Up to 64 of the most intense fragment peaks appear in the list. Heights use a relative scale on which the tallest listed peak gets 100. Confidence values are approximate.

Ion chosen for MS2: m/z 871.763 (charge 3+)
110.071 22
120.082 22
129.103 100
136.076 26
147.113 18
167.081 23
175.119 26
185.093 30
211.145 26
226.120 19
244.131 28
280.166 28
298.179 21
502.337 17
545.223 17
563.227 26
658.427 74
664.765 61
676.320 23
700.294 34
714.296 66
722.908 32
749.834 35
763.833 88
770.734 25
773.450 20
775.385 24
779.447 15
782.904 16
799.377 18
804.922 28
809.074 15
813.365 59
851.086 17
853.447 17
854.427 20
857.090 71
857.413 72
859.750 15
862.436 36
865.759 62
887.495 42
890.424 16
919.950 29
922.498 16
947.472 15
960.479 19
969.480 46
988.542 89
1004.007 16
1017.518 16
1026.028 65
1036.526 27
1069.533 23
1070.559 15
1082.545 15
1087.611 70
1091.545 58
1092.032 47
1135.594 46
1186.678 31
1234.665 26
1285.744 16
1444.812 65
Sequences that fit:
* GMDKMLVDDLGDVVVTNDGVTILR with a potassium ion in place of a proton (+37.956 Da) (unlocalised)	high
Precursor neutral mass: 2612.267 Da
Labelled peaks: 988.542 is y9; 763.833 is b14^2+; 658.427 is y6; 1087.611 is y10; 714.296 is b13^2+; 1026.028 is y19^2+; 865.759 is parent-18^3+; 664.765 is b12^2+; 813.365 is b15^2+; 1091.545 is y20^2+; 969.480 is y18^2+; 887.495 is y8; 862.436 is y16^2+; 1186.678 is y11; 919.950 is y17^2+; 244.131 is int. DK; 804.922 is y15^2+; 563.227 is b5; 175.119 is y1; 770.734 is y21^3+; 775.385 is b7; 676.320 is b6; 773.450 is y7; 960.479 is y18-18^2+; 502.337 is y4; 545.223 is b5-18; 1285.744 is y12; 890.424 is b8; 1017.518 is y19-17^2+; 1082.545 is y20-18^2+; 809.074 is y22^3+

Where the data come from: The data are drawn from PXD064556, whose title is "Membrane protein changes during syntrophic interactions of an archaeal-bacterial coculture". The study's record names Nitratidesulfovibrio vulgaris str. Hildenborough and Methanococcus maripaludis S2. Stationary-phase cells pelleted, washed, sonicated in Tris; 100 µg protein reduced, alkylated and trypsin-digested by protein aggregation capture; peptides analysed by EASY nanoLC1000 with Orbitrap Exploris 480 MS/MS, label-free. Sample conditions: treatment: monoculture; material: whole cells; medium: CCMA medium, anaerobic, 37 °C; time: stationary phase. Enzyme used for proteolysis: trypsin. The instrument was Orbitrap Exploris 480, and the fragmentation method was HCD.